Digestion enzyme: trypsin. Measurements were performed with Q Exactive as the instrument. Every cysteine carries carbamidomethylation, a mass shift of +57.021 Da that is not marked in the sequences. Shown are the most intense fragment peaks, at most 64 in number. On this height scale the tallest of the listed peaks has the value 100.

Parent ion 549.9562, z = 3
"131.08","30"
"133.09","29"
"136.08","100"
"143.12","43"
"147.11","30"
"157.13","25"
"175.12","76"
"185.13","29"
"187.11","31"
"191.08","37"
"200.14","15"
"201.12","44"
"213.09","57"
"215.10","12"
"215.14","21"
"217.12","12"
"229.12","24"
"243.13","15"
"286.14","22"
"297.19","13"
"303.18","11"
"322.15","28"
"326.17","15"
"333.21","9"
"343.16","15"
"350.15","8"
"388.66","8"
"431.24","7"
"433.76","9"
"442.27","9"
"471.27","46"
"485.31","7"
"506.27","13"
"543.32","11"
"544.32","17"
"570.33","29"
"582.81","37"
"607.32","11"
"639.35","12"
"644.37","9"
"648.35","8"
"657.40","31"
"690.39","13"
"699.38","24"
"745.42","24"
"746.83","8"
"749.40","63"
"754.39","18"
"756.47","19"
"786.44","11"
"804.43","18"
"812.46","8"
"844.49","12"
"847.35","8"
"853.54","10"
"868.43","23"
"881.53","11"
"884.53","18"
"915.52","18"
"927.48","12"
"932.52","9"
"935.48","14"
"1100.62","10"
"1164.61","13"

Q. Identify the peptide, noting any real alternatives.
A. SAPDLPAKNFTAM[Oxidation]LR, near certain

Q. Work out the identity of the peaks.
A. a2 (131.08) | y1 (175.12) | y4-CH4SO (442.27) | y4 (506.27) | y5-CH4SO (543.32) | y10++ (582.81) | y5 (607.32) | y11++ (639.35) | y6-CH4SO (690.39) | y6 (754.39) | y7-CH4SO (804.43) | y7 (868.43) | y8-CH4SO (932.52) | y10-CH4SO (1100.62) | y10 (1164.61)

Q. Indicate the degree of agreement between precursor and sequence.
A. Against the calculated m/z of 549.9556, the error is +1.1 ppm.

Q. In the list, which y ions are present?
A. y1, y4, y5, y6, y7, y10 and y11.

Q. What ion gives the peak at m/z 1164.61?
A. m/z 1164.61 represents y10, namely the last 10 residues (PAKNFTAMLR), charge 1+.